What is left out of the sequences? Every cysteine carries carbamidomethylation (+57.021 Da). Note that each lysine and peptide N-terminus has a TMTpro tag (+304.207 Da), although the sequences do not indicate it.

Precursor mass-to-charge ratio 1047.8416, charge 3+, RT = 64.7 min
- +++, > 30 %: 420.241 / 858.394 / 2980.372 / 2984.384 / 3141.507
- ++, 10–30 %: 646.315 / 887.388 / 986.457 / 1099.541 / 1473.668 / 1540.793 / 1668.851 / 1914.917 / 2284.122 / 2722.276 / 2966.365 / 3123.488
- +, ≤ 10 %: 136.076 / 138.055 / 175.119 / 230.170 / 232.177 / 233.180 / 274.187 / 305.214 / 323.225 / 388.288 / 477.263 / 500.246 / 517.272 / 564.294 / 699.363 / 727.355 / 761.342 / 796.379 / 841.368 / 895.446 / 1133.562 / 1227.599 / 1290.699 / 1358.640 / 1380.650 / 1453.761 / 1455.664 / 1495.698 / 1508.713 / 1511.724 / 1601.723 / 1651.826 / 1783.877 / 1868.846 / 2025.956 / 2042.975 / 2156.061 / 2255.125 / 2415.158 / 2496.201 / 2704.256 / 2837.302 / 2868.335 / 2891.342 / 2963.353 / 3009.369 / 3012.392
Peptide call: N(+0.98)GSYCVLQMDQSYKPDENEVR (prob. 0.99)
Precursor mass error: -0.3 ppm; Share of listed intensity explained: 73%; Backbone bonds with an ion: 19 of 20; Observed mass: 3140.503 Da; Order not shown by the fragments: N18-E19
Fragment matches: 136.076 is Y immonium, 175.119 is y1, 274.187 is y2, 305.214 is whole tag, 420.241 is b1, 477.263 is b2, 500.246 is y4-NH3, 517.272 is y4, 564.294 is b3, 646.315 is y5, 699.363 is a4, 727.355 is b4, 761.342 is y6, 841.368 is y7-NH3, 858.394 is y7, 887.388 is b5, 986.457 is b6, 1099.541 is b7, 1133.562 is b14-H2O^2+, 1227.599 is b8, 1290.699 is y8, 1358.640 is b9, 1453.761 is y9, 1455.664 is b10-H2O, 1473.668 is b10, 1540.793 is y10, 1601.723 is b11, 1651.826 is y11-NH3, 1668.851 is y11, 1783.877 is y12, 1914.917 is y13, 2025.956 is y14-NH3, 2042.975 is y14, 2156.061 is y15, 2255.125 is y16, 2284.122 is b14, 2415.158 is y17, 2496.201 is b16, 2704.256 is y20-H2O, 2722.276 is y20, 2868.335 is b19, 3141.507 is precursor

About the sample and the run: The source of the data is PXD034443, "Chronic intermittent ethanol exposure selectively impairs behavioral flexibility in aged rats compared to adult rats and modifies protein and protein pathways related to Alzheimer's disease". Sample species: Rattus norvegicus. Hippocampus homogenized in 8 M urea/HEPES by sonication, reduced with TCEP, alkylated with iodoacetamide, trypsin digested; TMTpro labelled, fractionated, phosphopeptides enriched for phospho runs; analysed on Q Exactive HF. Experimental condition: material: hippocampus; time: aged (70 weeks old at start); tmt mix: ethanol gavage and water gavage rats; fraction: 19. The enzyme used for digestion was trypsin. The spectra were recorded on Q Exactive HF.